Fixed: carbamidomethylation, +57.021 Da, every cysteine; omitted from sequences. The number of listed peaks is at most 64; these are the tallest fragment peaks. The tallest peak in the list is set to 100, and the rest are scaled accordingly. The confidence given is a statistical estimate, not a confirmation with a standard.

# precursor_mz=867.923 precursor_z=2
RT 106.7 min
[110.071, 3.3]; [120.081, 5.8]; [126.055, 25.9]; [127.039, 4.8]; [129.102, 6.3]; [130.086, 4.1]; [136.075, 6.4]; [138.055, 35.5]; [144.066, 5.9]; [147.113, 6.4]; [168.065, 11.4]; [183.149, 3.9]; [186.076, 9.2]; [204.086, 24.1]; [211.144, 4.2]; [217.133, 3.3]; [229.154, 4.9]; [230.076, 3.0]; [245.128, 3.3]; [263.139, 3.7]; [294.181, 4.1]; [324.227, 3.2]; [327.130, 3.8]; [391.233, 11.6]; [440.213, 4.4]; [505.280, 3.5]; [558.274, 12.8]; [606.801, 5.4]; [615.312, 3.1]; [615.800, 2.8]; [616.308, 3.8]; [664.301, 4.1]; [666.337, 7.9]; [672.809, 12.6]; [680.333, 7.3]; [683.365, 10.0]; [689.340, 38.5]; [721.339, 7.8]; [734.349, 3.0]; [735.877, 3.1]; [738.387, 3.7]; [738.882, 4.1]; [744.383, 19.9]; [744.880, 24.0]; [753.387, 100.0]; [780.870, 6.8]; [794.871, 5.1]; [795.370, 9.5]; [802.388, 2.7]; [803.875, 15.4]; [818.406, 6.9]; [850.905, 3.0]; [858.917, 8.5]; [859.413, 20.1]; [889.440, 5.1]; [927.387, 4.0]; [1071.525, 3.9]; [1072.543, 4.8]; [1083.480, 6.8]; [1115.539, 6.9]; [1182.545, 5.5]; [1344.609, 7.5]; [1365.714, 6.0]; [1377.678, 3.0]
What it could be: {"NDPLLVGVPASENPFK with a calcium ion in place of two protons (+37.947 Da); the site is not settled": "90%"}
Protein's organism: Bos taurus
Assignments:
- 120.08: F immonium
- 129.10: y1-H2O
- 130.09: y1-NH3
- 147.11: y1
- 183.15: int(PL-CO)
- 211.14: int(PL)
- 217.13: int(PF-CO)
- 230.08: b2
- 245.13: int(PF)
- 294.18: y2
- 324.23: int(PLL)
- 327.13: b3
- 391.23: y3
- 440.21: b4
- 505.28: y4
- 744.38: y14-H2O++
- 744.88: y14-NH3++
- 753.39: y14++
- 802.39: y15-NH3++
- 858.92: prec-H2O++
- 859.41: prec-NH3++
- 927.39: y8
- 1083.48: y10
- 1182.55: y11
- 1344.61: b13

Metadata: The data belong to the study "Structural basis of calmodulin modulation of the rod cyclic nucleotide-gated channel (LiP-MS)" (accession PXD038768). The sample analysed here came from Bos taurus. enzyme=trypsin. Mass spectrometer: Orbitrap Exploris 480. Fragmentation method: HCD.